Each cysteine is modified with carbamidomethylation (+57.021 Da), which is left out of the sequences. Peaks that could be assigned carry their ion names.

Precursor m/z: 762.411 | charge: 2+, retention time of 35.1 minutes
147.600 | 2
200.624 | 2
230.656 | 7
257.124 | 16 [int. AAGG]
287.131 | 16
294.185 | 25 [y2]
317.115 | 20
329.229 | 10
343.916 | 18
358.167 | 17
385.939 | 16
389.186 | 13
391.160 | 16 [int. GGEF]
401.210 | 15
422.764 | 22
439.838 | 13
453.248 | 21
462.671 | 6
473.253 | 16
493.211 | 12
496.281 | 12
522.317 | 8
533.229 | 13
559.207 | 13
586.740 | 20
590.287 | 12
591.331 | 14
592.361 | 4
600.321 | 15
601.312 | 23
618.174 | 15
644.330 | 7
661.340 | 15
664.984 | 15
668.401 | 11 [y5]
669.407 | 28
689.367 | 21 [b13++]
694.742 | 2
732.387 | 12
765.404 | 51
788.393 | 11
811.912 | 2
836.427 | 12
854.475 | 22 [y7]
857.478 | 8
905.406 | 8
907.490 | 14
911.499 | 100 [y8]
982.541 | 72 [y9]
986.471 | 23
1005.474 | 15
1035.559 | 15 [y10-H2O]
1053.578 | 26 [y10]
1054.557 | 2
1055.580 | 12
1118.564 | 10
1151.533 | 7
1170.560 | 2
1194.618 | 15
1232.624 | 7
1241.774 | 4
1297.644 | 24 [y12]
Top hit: LLEDAAGGEFKVFK (very strong, 99%)
Matched intensity: 35% | Bonds covered: 8 of 13 | Source protein: Uncharacterized protein (CHLRE_07g338050v5, A8JCE9) | Taxon: Chlamydomonas reinhardtii | Order taken from the database: E3-D4, G8-E9, F10-V12

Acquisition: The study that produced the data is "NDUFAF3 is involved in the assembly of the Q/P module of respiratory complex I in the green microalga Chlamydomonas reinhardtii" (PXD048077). Sample: Chlamydomonas reinhardtii. Experimental condition: material: purified mitochondria; extract: immunoprecipitation eluate. Digestion protease: trypsin. Instrument = Q Exactive.